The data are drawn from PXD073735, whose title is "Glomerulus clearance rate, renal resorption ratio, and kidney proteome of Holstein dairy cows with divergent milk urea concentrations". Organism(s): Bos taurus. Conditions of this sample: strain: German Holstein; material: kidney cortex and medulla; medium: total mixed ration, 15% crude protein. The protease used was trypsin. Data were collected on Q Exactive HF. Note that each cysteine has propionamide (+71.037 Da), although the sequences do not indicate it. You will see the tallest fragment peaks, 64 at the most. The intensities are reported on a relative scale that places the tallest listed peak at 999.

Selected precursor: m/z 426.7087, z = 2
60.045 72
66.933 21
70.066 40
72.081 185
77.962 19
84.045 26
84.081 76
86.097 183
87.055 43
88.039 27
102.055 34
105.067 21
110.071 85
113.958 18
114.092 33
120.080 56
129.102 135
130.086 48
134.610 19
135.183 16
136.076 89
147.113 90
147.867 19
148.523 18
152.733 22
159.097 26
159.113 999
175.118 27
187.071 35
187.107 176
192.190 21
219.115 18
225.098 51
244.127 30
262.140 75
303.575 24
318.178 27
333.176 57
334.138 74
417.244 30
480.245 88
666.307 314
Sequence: SVGEFADK
P(correct): 0.99
Close rivals: none close
PTMs: none
Formula: C37H57N9O14
Calculated monoisotopic mass: 851.4025 Da
Mass error: +0.4 ppm
Neutral mass: 851.403 Da
Cleavage: one end was not made by the enzyme
Fragment assignments:
  60.045 a1
  72.081 V immonium
  84.045 E-H2O immonium
  84.081 K-NH3 immonium
  88.039 D immonium
  102.055 E immonium
  120.080 F immonium
  129.102 y1-H2O
  130.086 y1-NH3
  147.113 y1
  159.113 a2
  187.071 int GE
  187.107 b2
  219.115 int FA
  244.127 b3
  262.140 y2
  333.176 y3
  334.138 int GEF
  480.245 y4
  666.307 y6